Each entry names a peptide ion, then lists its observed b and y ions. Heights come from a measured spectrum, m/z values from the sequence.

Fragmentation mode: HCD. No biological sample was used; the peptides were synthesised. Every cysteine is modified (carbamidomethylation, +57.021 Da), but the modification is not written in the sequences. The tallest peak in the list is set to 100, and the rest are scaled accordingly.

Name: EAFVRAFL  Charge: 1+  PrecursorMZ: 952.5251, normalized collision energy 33
201.087, 34% b2
279.170, 7% y2
348.155, 97% b3
447.224, 21% b4
506.309, 21% y4
603.325, 98% b5
605.377, 13% y5
674.362, 27% b6
752.445, 8% y6
821.430, 51% b7
823.482, 100% y7

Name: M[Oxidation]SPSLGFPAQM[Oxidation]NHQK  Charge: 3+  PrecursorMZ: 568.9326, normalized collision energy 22
235.075, 22% b2
485.232, 7% y8²⁺
526.273, 2% y4
532.244, 2% b5
587.277, 11% y10²⁺
643.819, 5% y11²⁺
687.335, 6% y12²⁺
735.862, 100% y13²⁺
779.378, 7% y14²⁺
801.367, 1% y6
969.457, 4% y8

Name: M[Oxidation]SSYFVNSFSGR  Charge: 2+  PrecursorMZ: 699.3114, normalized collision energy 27
175.119, 2% y1
232.140, 7% y2
235.075, 65% b2
319.172, 14% y3
322.107, 13% b3
466.241, 10% y4
485.170, 6% b4
553.273, 25% y5
632.238, 8% b5
667.316, 88% y6
731.307, 4% b6
766.384, 76% y7
913.453, 100% y8
1076.516, 61% y9
1163.548, 53% y10
1250.580, 16% y11

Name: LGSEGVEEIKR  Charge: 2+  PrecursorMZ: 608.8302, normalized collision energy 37
171.113, 31% b2
175.119, 37% y1
258.145, 16% b3
303.214, 12% y2
337.695, 2% y5²⁺
415.740, 13% y7²⁺
416.298, 18% y3
444.209, 1% b5
480.261, 6% y8²⁺
523.777, 8% y9²⁺
543.277, 5% b6
545.341, 30% y4
552.288, 11% y10²⁺
674.383, 72% y5
773.452, 25% y6
801.362, 1% b8
830.473, 100% y7
959.516, 23% y8
1046.548, 21% y9
1103.569, 40% y10